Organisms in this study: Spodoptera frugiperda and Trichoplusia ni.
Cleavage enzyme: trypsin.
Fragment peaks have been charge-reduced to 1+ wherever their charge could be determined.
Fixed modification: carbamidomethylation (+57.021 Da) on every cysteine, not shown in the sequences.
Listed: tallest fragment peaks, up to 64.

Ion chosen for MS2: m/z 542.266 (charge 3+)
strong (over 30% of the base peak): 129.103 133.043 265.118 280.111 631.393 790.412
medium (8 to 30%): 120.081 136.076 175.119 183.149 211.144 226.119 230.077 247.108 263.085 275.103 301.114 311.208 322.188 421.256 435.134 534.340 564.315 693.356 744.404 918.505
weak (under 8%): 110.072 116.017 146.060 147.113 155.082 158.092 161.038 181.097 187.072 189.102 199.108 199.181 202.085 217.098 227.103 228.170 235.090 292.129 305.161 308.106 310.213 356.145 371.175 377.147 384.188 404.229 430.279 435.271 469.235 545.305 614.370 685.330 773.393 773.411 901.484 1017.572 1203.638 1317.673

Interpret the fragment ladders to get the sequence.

The neutral mass calculated from the precursor m/z 542.266 and charge 3+ is 1623.776 Da.

y series, C-terminal residue first, counted from water plus a proton (19.018):
y1 175.119: +156.101 = R
y2 322.188: +147.069 = F
y3 435.271: +113.083 = L/I
y4 564.315: +129.044 = E
y5 693.356: +129.041 = E
y6 790.412: +97.056 = P
y7 918.505: +128.093 = K
y8 1017.572: +99.067 = V
y ion 1203.638: +186.066 = a gap, perhaps W, or A + D, or E + G
y ion 1317.673: +114.035 = N
Step from the final y ion to the whole peptide (MH+): 307.11 = a gap, perhaps C(+57.02) + F

What the steps support is {307.11}N{186.066}VKPEELFR; they leave the rest open. L is written for L/I.

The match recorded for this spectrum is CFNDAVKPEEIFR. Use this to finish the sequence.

307.11 Da is C(+57.02)F, whose residues add up to 307.099.
186.066 Da is DA, whose residues add up to 186.064.
The peptide's calculated mass is 1623.772 Da.

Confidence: 99%
Annotated peaks: y6 (790.412) | a1 (133.043) | a2 (280.111) | y1 (175.119) | y2 (322.188) | y7 (918.505) | Imm-F (120.081) | internal NDA (301.114) | internal ND (230.077) | y4 (564.315) | y5 (693.356) | y2-NH3 (305.161) | y3 (435.271) | internal PEE (356.145) | y1-NH3 (158.092) | b2 (308.106) | y8 (1017.572) | internal PE (227.103) | internal PE-CO (199.108) | internal FND (377.147) | internal VK (228.170) | internal DA (187.072) | y7-NH3 (901.484) | y11 (1317.673) | y10 (1203.638)